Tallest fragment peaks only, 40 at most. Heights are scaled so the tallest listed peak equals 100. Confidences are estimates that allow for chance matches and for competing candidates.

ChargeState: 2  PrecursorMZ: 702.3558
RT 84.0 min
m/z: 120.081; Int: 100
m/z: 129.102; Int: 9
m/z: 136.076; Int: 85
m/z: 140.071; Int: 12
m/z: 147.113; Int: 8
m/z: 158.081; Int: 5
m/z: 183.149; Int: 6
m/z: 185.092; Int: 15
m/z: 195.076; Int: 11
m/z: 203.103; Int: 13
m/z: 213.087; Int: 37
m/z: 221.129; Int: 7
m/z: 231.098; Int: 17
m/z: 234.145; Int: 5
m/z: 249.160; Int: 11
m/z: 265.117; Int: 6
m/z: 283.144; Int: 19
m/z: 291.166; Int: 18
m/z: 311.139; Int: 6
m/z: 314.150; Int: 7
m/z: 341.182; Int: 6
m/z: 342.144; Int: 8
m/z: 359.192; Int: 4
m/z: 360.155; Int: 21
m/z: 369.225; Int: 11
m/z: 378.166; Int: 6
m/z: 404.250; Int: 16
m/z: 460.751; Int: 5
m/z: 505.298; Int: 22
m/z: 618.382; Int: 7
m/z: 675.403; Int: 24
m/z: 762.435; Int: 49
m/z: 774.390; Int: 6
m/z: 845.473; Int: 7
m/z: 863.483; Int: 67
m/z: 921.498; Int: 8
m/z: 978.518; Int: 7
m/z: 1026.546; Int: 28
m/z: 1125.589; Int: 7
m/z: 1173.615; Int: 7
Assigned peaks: 147.113 y1 | 234.145 y2 | 291.166 y3 | 404.250 y4 | 505.298 y5 | 618.382 y6 | 675.403 y7 | 762.435 y8 | 863.483 y9 | 1026.546 y10 | 1173.615 y11 | 231.098 b2 | 378.166 b3 | 129.102 y1-H2O | 845.473 y9-H2O | 213.087 b2-H2O | 360.155 b3-H2O | 203.103 a2 | 265.117 YT internal | 283.144 FY-CO internal | 311.139 FY internal | 359.192 TSGL internal | 120.081 immonium F | 136.076 immonium Y
Assignment: ETFYTSGLTLGSK [firm, 99%]
Mass error: -0.7 ppm | Bond coverage: 11 of 12 | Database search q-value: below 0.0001 | From protein: Profilin (LOC127364445, A0A8P4GBD8) | Taxon: Dicentrarchus labrax | Neutral mass: 1402.697 Da | Order not fixed by the main ion series: E1-T2

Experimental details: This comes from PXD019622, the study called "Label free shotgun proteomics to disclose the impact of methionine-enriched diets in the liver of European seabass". The sample under study is from Dicentrarchus labrax. Recorded for this sample: material: liver; time: 85 days of feeding. The protease used was trypsin. These spectra were measured on Q Exactive.